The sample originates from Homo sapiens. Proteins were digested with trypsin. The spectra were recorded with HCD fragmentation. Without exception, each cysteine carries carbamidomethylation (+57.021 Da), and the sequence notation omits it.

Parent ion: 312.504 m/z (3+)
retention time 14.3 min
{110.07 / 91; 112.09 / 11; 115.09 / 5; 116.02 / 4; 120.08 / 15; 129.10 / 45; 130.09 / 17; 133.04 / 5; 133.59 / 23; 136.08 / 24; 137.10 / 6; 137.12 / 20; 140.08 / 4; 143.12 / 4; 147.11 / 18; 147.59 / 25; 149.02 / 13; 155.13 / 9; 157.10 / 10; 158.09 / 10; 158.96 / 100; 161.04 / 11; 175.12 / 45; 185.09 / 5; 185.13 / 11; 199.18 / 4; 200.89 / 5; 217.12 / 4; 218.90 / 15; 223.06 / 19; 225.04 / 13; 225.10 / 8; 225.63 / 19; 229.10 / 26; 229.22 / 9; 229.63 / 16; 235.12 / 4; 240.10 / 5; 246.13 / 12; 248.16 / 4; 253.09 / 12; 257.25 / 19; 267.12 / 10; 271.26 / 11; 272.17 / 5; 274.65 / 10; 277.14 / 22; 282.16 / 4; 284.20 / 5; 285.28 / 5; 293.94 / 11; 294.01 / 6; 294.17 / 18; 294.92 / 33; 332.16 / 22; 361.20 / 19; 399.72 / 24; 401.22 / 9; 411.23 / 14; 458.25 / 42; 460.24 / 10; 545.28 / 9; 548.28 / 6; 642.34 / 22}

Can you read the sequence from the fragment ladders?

Neutral precursor mass: 934.490 Da, from m/z 312.504 at charge 3+.

y ladder, read from the C-terminal end, beginning with water plus a proton (19.018):
y1 175.12: +156.10 = R
y2 361.20: +186.08 = W
y3 458.25: +97.05 = P
y4 545.28: +87.03 = S
y5 642.34: +97.06 = P
Step from the last y ion to MH+: 293.16 = tentatively H + R, order unknown

What the steps support is [293.16 Da]PSPWR; they leave the rest open.

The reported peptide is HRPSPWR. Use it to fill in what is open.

Gap 293.16 -> HR (293.160)
The peptide's calculated mass is 934.489 Da.

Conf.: near certain
Annotation: 110.07 immonium H, 112.09 immonium R-NH3, 147.59 b2^2+, 158.09 y1-NH3, 175.12 y1, 229.63 y3^2+, 277.14 b2-NH3, 294.17 b2, 361.20 y2, 399.72 y6^2+, 458.25 y3, 460.24 b4-H2O, 545.28 y4, 642.34 y5